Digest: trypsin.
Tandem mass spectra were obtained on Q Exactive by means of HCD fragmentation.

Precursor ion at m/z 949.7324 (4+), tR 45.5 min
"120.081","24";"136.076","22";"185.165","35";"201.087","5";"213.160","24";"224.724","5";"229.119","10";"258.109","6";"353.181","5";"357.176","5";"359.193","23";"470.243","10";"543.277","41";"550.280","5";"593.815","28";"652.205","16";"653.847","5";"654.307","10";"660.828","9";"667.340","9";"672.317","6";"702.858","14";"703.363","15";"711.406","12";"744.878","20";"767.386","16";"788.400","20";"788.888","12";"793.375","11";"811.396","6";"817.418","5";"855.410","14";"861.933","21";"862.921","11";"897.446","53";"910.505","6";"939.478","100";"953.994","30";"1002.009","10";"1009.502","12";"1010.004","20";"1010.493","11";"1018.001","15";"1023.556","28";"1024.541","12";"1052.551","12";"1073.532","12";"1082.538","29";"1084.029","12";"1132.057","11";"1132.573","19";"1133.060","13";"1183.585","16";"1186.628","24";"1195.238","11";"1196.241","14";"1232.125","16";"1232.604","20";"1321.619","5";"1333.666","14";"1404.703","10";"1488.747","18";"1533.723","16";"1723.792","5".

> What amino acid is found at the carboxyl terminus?
It is lysine (K).

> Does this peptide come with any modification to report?
None to report.

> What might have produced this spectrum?
LVLDRNPTNYFAEVEQIAFSPAHMIPGIEPSPDK [very strong]

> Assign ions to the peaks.
| m/z | ion |
|---|---|
| 120.08 | Imm-F |
| 136.08 | Imm-Y |
| 185.17 | a2 |
| 201.09 | int(AE) |
| 213.16 | b2 |
| 229.12 | int(LD) |
| 258.11 | int(EQ) |
| 357.18 | int(VEQ) |
| 359.19 | y3 |
| 470.24 | y9++ |
| 543.28 | y5 |
| 550.28 | int(PAHMI) |
| 593.82 | b10++ |
| 654.31 | y6-H2O |
| 660.83 | y12++ |
| 667.34 | b11++ |
| 672.32 | y6 |
| 702.86 | b12++ |
| 703.36 | b12++ 13C |
| 711.41 | b6 |
| 744.88 | y14++ |
| 767.39 | b13++ |
| 788.40 | y15++ |
| 861.93 | y16++ |
| 897.45 | y17++ |
| 939.48 | y9 |
| 953.99 | y18++ |
| 1002.01 | b17++ |
| 1009.50 | y19-NH3++ |
| 1010.00 | y19-NH3++ 13C |
| 1018.00 | y19++ |
| 1023.56 | b9 |
| 1052.55 | y10 |
| 1073.53 | y20-H2O++ |
| 1082.54 | y20++ |
| 1132.06 | y21++ |
| 1183.59 | y11 |
| 1186.63 | b10 |
| 1195.24 | y32+++ |
| 1232.13 | y23++ |
| 1333.67 | b11 |
| 1404.70 | b12 |
| 1488.75 | y14 |

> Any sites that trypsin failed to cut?
The missed-cleavage count is 1, with no cut after R5.

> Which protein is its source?
Catalase core domain-containing protein (ANN_16541, A0ABQ8SQP9), residues 196 to 229.